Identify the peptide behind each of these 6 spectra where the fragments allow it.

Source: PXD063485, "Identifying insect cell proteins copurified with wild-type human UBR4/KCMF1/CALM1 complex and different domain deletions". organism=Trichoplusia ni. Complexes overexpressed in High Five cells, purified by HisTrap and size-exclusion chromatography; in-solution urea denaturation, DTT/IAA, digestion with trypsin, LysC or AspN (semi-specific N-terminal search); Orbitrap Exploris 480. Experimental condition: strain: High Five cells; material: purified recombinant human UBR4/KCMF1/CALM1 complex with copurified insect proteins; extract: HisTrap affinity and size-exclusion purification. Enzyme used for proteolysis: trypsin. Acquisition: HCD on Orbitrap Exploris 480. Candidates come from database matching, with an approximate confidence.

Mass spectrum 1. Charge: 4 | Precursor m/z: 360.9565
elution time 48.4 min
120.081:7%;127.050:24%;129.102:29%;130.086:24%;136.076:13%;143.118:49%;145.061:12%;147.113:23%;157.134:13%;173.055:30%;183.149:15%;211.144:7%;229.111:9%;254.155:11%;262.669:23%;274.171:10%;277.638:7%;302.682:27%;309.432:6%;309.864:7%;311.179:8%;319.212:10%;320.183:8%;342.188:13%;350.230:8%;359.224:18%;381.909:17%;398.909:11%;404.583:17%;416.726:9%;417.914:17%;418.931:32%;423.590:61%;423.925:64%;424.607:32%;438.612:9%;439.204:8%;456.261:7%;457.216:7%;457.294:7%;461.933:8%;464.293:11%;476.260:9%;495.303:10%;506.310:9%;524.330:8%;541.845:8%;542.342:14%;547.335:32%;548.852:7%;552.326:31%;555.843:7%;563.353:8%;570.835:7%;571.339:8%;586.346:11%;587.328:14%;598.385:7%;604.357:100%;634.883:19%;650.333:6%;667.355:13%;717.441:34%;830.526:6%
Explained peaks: y1 +K 147.113, y4 +PRF 547.335, y4(2+) 274.171, y5 +G 604.357, y5(2+) 302.682, y6 +L 717.441, y6(2+) 359.224, y7 +L 830.526, y8(2+) +P 464.293, y8(3+) 309.864, y9(2+) +R 542.342, y10(3+) +Q 404.583, y11(2+) +G 634.883, y11(3+) 423.590, y12(3+) +N[Deamidated] 461.933, b2 +GN[Deamidated] 173.055, y1-18 129.102, y1-17 130.086, y5-17 587.328, a2 145.061, internal PL-28 183.149, internal PL 211.144, internal GQR 342.188, internal N[Deamidated]GQR 457.216, internal QRPL 495.303, immonium F 120.081, y11(3+) 13C 423.925
Proposed peptides: {"GN[Deamidated]GQRPLLGPRFK": "95%"}
Formula: C64H105N21O17 | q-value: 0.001 | Protein: Bifunctional UDP-N-acetylglucosamine transferase and deubiquitinase ALG13 (LOC113500182, A0A7E5W7U2)

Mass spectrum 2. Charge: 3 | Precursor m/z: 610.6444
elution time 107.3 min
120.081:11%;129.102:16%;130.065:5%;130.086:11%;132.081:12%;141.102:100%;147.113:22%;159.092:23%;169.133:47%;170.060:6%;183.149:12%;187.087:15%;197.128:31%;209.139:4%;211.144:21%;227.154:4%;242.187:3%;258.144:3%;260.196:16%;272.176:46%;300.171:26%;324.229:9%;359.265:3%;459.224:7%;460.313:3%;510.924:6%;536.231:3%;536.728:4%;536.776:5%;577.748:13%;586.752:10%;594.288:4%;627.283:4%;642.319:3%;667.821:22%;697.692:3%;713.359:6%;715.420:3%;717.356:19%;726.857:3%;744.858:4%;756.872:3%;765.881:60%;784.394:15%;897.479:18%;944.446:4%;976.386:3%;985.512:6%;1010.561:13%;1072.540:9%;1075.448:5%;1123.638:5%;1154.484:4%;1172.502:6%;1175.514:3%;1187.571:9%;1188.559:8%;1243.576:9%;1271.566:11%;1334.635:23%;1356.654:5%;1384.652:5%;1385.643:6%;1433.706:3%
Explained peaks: -
Proposed peptides: unidentified

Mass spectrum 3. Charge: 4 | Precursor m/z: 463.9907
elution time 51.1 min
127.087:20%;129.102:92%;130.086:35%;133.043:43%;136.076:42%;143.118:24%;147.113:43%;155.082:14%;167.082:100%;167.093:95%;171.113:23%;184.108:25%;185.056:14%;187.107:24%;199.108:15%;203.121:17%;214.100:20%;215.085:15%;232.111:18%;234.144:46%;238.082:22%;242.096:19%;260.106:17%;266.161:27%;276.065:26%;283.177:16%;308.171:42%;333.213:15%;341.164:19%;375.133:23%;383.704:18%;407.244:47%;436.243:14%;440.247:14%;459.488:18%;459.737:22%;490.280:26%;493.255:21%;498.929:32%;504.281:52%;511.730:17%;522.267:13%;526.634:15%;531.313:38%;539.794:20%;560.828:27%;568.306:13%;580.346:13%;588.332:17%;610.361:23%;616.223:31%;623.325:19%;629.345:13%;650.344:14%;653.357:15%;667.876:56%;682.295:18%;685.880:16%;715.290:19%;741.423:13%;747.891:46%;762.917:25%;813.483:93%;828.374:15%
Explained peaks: y1 +K 147.113, y2 +S 234.144, y3 +V 333.213, y5 +PT 531.313, y5(2+) 266.161, y8 +PGK 813.483, y8(2+) 407.244, y9(2+) +H[Carbamidomethyl] 504.281, y10(2+) +L 560.828, y11(2+) +V 610.361, y12(2+) +D 667.876, y13(2+) +C[Carbamidomethyl] 747.891, y13(3+) 498.929, b2 +QM 260.106, y1-18 129.102, y1-17 130.086, b2-18 242.096, b3-18 341.164, b5-18 616.223, b6-18 715.290, b7-18 828.374, b8-18(2+) 511.730, a2 232.111, precursor-18(4+) 459.488, precursor-17(4+) 459.737, internal PG-28 127.087, internal PG 155.082, internal PT-28 171.113, internal VS 187.107, internal PT 199.108, internal C[Carbamidomethyl]D 276.065, internal PGK 283.177, internal LH[Carbamidomethyl] 308.171, internal VC[Carbamidomethyl]D 375.133, internal DVLH[Carbamidomethyl] 522.267, internal PGKPTV 580.346, immonium C(cam) 133.043
Proposed peptides: {"QMVC[Carbamidomethyl]DVLH[Carbamidomethyl]PGKPTVSK": "90%"}
Formula: C79H133N23O24S2 | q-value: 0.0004 | Protein: 40S ribosomal protein S24 (LOC113494829, A0A7E5VLP1)

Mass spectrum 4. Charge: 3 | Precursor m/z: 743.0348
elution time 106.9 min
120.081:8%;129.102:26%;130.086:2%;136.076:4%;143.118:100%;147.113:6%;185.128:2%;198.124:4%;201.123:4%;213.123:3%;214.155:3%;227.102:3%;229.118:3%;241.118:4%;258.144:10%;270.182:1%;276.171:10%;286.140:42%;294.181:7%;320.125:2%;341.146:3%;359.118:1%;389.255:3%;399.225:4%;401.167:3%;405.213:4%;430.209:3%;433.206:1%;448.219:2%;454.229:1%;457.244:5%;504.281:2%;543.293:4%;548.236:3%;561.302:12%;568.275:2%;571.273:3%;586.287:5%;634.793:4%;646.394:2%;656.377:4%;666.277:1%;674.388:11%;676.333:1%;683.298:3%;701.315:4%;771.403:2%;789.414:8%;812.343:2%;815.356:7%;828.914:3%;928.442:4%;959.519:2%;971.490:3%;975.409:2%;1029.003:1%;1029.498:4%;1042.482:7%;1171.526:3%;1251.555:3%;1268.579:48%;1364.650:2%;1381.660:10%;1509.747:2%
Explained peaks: y1 +K 147.113, y2 +F 294.181, y3 +Y 457.244, y4 +E 586.287, y5 +D 701.315, y6 +N 815.356, y7 +L 928.442, y8 +N 1042.482, y9 +E 1171.526, y10 +P 1268.579, y10(2+) 634.793, y11 +L 1381.660, y12 +K 1509.747, y13(2+) +F 828.914, y16(2+) +LGD 971.490, y17(2+) +D 1029.003, b2 +[Carbamidomethyl]-ID 286.140, b3 +L 399.225, b5 +GD 571.273, b8 +FKL 959.519, y1-18 129.102, y1-17 130.086, y2-18 276.171, y4-18 568.275, y5-18 683.298, y10-17 1251.555, a1 143.118, a2 258.144, internal DL-28 201.123, internal PE 227.102, internal DL 229.118, internal GDF 320.125, internal PEN 341.146, internal NDE 359.118, internal FKL 389.255, internal DLGD 401.167, internal LGDF 433.206, internal GDFK 448.219, internal LPEN 454.229, internal DFKL 504.281, immonium F 120.081, immonium Y 136.076
Proposed peptides: {"[Carbamidomethyl]-IDLGDFKLPENLNDEYFK": "85%"}
Formula: C102H151N23O33 | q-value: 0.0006 | Protein: Large ribosomal subunit protein eL6 (LOC113503104, A0A7E5WJ27)

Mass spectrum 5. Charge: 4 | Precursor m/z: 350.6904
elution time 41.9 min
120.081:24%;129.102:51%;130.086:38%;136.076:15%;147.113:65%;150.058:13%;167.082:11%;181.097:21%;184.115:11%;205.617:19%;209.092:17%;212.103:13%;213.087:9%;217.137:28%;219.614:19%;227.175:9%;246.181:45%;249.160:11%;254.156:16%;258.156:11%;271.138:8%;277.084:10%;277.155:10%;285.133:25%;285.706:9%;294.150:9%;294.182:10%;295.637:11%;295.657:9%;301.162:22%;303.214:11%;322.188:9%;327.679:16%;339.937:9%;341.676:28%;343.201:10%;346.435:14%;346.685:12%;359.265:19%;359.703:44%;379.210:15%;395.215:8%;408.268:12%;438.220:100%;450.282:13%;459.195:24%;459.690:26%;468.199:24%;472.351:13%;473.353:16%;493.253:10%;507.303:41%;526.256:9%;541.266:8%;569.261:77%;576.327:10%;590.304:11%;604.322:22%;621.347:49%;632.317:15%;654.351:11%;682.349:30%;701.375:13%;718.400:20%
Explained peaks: y1 +K 147.113, y2 +R 303.214, y3 +F 450.282, y4 +G 507.303, y4(2+) 254.156, y5 +N 621.347, y6 +P 718.400, y6(2+) 359.703, b2 +[Carbamyl]-TR 301.162, b3 +H 438.220, b3(2+) 219.614, b4 +M 569.261, b4(2+) 285.133, b5 +L 682.349, b5(2+) 341.676, y1-18 129.102, y1-17 130.086, y5-17 604.322, y6-17 701.375, a4 541.266, a5 654.351, precursor-17(4+) 346.435, internal PN 212.103, immonium F 120.081, precursor-17(4+) 13C 346.685
Proposed peptides: {"[Carbamyl]-TRHMLPNGFRK": "90%"}
Formula: C60H98N22O15S | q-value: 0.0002 | Protein: 60S ribosomal protein L32 (LOC113505587, A0A7E5WVI9)

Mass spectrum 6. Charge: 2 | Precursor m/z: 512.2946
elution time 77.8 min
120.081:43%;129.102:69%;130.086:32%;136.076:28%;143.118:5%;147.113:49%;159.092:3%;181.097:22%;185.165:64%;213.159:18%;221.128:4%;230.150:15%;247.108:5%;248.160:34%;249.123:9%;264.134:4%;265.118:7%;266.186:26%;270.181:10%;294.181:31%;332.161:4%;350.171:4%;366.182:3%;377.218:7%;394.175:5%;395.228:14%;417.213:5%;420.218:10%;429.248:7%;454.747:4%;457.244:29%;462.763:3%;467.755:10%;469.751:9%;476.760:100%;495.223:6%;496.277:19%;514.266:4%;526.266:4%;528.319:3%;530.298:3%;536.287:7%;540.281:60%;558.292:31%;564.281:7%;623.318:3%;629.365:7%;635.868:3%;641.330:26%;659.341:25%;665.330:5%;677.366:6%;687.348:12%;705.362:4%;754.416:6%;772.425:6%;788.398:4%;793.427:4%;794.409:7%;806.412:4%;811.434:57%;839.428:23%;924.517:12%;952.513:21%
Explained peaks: -
Proposed peptides: no peptide assigned